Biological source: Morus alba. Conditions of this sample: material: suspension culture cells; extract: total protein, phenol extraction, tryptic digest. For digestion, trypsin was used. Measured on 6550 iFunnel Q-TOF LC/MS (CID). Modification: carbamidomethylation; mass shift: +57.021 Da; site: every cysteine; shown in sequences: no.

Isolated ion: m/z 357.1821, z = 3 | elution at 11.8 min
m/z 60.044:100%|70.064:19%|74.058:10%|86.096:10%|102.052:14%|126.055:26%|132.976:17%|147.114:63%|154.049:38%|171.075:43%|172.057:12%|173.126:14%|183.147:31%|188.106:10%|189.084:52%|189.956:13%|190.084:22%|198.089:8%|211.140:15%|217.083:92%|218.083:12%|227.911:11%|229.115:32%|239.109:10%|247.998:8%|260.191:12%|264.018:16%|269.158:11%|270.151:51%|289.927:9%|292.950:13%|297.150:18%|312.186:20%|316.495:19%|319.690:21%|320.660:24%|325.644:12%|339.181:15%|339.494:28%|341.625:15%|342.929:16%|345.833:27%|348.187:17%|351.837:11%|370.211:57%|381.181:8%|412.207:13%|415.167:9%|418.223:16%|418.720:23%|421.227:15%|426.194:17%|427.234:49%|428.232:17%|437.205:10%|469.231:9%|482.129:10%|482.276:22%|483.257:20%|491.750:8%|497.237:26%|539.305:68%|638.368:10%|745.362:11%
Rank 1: SENTVGGHLR
P(correct): 98%
Calculated mass: 1068.5312 Da | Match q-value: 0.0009 | Neutral mass: 1068.524 Da | Residues whose order the peaks leave open: G7-R10
Identified fragments: a1 = 60.04; Imm-T = 74.06; Imm-L/I = 86.10; a2 = 189.08; b2 = 217.08; y5++ = 270.15; y6++ = 319.69; y7++ = 370.21; y8-H2O++ = 418.22; y8-NH3++ = 418.72; y8++ = 427.23; y4 = 482.28; y9++ = 491.75; y5 = 539.31; y6 = 638.37